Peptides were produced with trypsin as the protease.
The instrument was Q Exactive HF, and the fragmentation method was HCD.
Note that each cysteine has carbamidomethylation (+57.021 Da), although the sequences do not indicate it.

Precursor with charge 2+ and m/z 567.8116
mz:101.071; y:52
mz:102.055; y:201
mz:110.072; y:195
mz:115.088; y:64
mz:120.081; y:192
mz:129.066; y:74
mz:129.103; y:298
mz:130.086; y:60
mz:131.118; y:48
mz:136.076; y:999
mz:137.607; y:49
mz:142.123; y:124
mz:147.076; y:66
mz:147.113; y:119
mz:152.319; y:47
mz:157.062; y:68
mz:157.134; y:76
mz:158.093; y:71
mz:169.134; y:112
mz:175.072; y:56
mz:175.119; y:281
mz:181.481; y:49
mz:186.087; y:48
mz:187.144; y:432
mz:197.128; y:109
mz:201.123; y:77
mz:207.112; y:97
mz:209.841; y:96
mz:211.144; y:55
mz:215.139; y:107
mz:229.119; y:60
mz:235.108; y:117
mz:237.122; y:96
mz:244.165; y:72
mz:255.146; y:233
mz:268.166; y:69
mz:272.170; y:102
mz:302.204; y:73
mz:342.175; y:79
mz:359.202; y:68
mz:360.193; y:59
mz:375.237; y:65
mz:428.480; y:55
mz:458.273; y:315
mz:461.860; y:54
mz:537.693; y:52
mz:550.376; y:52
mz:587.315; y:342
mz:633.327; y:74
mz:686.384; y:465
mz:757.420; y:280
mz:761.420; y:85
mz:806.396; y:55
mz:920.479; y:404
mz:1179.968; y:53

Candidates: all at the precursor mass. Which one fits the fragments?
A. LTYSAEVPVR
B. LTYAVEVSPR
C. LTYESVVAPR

B fits best. b and y ions matched in the spectrum: 4 for A, 9 for B and 5 for C.

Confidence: confident, 99%
Matched peaks: 102.055 E immonium; 136.076 Y immonium; 158.093 y1-NH3; 175.119 y1; 187.144 a2; 197.128 b2-H2O; 201.123 internal-VE-CO; 207.112 internal-YA-CO; 215.139 b2; 229.119 internal-VE; 235.108 internal-YA; 255.146 y2-NH3; 272.170 y2; 342.175 y3-NH3; 359.202 y3; 360.193 b3-H2O; 458.273 y4; 587.315 y5; 686.384 y6; 757.420 y7; 920.479 y8